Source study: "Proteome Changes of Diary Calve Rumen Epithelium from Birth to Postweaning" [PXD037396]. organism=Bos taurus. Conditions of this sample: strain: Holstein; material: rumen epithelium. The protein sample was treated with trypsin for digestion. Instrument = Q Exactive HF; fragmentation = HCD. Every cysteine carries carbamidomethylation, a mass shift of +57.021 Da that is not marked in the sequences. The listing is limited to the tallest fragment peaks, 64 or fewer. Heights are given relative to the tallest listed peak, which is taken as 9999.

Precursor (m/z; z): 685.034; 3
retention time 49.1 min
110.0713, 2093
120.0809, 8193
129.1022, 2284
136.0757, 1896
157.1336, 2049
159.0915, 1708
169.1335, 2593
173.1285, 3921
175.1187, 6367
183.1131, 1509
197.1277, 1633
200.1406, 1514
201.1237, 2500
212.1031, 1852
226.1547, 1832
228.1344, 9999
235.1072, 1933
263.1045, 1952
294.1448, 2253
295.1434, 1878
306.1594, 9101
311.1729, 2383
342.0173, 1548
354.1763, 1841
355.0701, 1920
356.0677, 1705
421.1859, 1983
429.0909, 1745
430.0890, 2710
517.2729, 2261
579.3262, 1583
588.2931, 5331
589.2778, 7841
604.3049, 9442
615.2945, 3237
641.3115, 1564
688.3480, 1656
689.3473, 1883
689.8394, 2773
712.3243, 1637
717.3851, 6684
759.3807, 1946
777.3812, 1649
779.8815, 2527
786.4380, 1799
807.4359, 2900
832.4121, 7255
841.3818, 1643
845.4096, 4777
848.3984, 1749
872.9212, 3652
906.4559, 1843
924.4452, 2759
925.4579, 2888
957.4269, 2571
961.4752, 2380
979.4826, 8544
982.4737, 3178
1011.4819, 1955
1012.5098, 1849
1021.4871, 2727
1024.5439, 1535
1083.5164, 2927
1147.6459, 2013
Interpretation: LNLPKPQQIDFAVPAN(deam)MR 99%
PTMs: deamidation on N16; Calculated monoisotopic mass: 2052.0826 Da; Explained intensity: 31%; Bonds covered: 9 of 17; Protein: Persulfide dioxygenase ETHE1, mitochondrial (ETHE1, Q3T094); Organism: Bos taurus; Measured neutral mass: 2052.080 Da; Order taken from the database: L1-N2, L3-I9, P14-A15
Peak annotations: 175.1187 y1 | 306.1594 y2 | 421.1859 y3 | 589.2778 y5 | 295.1434 y5^2 | 688.3480 y6 | 759.3807 y7 | 906.4559 y8 | 1021.4871 y9 | 228.1344 b2 | 1147.6459 b10 | 200.1406 a2 | 354.1763 internal PQQ | 579.3262 internal PKPQQ | 120.0809 F immonium